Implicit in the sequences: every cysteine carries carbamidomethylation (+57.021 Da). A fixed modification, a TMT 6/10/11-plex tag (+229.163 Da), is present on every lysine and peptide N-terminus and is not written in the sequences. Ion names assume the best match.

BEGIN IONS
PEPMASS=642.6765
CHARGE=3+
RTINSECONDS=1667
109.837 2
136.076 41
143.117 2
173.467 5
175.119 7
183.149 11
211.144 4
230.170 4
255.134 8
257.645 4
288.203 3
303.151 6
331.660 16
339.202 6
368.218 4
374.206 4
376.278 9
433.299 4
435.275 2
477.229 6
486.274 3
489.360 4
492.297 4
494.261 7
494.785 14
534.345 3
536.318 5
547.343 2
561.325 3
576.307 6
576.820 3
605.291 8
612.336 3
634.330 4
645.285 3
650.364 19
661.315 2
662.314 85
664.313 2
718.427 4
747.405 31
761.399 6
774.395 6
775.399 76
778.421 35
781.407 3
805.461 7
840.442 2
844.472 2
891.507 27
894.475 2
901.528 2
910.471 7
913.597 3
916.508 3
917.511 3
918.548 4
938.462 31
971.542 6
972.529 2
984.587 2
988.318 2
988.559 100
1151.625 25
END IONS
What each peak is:
175.119  y(1) +R
288.203  y(2) +I
435.275  y(3) +F
536.318  y(4) +T
650.364  y(5) +N
778.421  y(6) +Q
891.507  y(7) +L
988.559  y(8) +P
494.785  y(8)++
1151.625  y(9) +Y
477.229  b(2) +SC
605.291  b(3) +Q
662.314  b(4) +G
775.399  b(5) +I
938.462  b(6) +Y
761.399  y(6)-NH3
971.542  y(8)-NH3
486.274  y(8)-NH3++
645.285  b(4)-NH3
747.405  a(5)
910.471  a(6)
183.149  int. PL-CO
211.144  int. PL
339.202  int. PLQ
374.206  int. IYP
136.076  imm Y
230.170  tag ion
Matches:
- SCQGIYPLQNTFIR (prob. 99%)
Modified residues: only the fixed ones | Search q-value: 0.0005 | Protein match: Small ribosomal subunit protein eS1 (CHLREDRAFT_168484, A8HS48) | Position in protein: 200-213

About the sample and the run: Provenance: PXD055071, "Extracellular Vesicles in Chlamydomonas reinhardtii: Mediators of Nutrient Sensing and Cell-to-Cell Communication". The sample was obtained from Chlamydomonas reinhardtii. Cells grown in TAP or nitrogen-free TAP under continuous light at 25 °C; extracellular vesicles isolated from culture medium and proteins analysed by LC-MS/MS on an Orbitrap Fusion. Sample conditions: material: extracellular vesicles from culture medium. Cleaved with trypsin. Setup: Orbitrap Fusion, HCD.